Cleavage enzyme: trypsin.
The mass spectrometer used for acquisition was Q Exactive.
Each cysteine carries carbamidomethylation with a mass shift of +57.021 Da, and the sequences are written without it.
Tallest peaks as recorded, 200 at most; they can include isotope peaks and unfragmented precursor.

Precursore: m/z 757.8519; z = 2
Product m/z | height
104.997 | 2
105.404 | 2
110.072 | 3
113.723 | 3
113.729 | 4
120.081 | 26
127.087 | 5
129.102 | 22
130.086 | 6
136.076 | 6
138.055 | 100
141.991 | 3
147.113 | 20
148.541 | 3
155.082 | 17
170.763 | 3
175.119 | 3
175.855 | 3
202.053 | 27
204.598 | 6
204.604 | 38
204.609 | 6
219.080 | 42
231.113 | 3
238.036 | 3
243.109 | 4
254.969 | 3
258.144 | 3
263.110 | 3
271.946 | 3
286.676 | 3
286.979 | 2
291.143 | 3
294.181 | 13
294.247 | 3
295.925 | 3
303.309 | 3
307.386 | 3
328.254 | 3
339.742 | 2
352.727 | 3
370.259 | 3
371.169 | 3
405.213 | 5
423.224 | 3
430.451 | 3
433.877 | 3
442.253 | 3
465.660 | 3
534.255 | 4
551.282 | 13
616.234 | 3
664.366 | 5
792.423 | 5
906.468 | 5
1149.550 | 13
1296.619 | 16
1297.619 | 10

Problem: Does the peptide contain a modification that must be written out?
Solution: Yes, the peptide carries oxidation on M2.

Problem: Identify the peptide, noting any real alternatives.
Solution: AM(+15.99)FDQNQIQEFK
Conf.: 99%

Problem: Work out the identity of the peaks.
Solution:
147.11: y1
294.18: y2
423.22: y3
551.28: y4
664.37: y5
792.42: y6
906.47: y7
1149.55: y9
1296.62: y10
219.08: b2
129.10: y1-H2O
130.09: y1-NH3
405.21: y3-H2O
534.26: y4-NH3
155.08: b2-CH4SO
371.17: internal-QNQ
120.08: imm. F
1297.62: y10 M+1

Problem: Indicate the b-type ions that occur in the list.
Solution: b2.

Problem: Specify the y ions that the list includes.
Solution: y1, y2, y3, y4, y5, y6, y7, y9 and y10.

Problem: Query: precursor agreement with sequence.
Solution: Expected m/z 757.8508; deviation +1.4 ppm.

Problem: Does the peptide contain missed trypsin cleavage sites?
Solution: There are none.